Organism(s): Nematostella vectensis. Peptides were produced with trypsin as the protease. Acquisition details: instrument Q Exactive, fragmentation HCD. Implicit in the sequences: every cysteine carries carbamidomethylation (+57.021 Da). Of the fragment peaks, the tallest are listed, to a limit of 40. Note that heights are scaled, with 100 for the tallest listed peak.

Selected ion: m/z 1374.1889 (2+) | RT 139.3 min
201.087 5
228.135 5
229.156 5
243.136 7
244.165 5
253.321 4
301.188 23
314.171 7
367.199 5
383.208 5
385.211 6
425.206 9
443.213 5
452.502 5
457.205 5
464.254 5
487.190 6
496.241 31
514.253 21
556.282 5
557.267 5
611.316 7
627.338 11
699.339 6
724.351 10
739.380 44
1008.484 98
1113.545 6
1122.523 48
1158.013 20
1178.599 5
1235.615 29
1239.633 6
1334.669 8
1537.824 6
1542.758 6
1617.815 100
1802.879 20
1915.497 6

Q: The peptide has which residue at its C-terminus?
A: Lysine, K.

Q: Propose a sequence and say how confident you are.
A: ELEAALNGFGQPWVLNPGDGAFYGPK
Confidence in the match: very strong

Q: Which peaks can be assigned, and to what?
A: 1617.815 -> y15, 1008.484 -> y10, 1122.523 -> y11, 739.380 -> y7, 496.241 -> b5-H2O, 1235.615 -> y12, 301.188 -> y3, 514.253 -> b5, 1802.879 -> y17, 627.338 -> b6, 724.351 -> b7-NH3, 425.206 -> b4-H2O, 1334.669 -> y13, 314.171 -> int. LEA, 611.316 -> y5, 243.136 -> b2, 385.211 -> int. LEAA, 228.135 -> int. LN, 464.254 -> y4, 383.208 -> int. PWV, 201.087 -> int. EA, 244.165 -> y2, 443.213 -> b4

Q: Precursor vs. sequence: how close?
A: The theoretical m/z is 1374.1768, which gives an error of +8.8 ppm.

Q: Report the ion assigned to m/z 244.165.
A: At m/z 244.165 the ion is y2, which denotes the last 2 residues (PK), charge 1+.

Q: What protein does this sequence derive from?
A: Threonyl-tRNA synthetase (NEMVEDRAFT_v1g151543, A7T9P4), residues 50 to 75.

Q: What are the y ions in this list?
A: y2, y3, y4, y5, y7, y10, y11, y12, y13, y15 and y17.